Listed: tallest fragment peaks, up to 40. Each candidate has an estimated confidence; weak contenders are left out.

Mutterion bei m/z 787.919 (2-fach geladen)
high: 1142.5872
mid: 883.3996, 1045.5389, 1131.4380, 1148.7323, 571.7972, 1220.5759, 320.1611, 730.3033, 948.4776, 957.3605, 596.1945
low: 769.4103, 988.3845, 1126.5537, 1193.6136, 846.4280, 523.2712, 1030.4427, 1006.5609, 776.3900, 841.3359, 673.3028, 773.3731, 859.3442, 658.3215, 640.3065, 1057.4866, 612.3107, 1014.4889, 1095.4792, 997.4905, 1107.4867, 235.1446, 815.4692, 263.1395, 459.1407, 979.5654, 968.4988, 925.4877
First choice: VYGLPPTASWQDLK
Probability: 90%
Molecular formula: C74H111N17O21; Calculated monoisotopic mass: 1573.8140 Da; Backbone bonds with an ion: 6 of 13; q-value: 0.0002; Precursor neutral mass: 1573.823 Da; Order not fixed by the main ion series: V1-Y2, T7-A8, S9-K14
Assignments: 776.3900 = y6; 948.4776 = y8; 1045.5389 = y9; 523.2712 = y9^2+; 1142.5872 = y10; 571.7972 = y10^2+; 263.1395 = b2; 320.1611 = b3; 235.1446 = a2; 640.3065 = int PPTASW

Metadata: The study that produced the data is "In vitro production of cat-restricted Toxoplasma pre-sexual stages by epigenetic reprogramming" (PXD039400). Species listed for the study: Homo sapiens and Toxoplasma gondii RH. Conditions of this sample: strain: RH AP2XII-1 mAID / AP2XI-2 mAID; material: infected human foreskin fibroblast cells; genotype: AP2XII-1 and AP2XI-2 conditional double knockdown (auxin-inducible degron); treatment: indole-3-acetic acid (AP2 depletion); time: 48 h; medium: DMEM with 10% fetal bovine serum. The enzyme used for digestion was trypsin. Acquisition instrument: Q Exactive HF.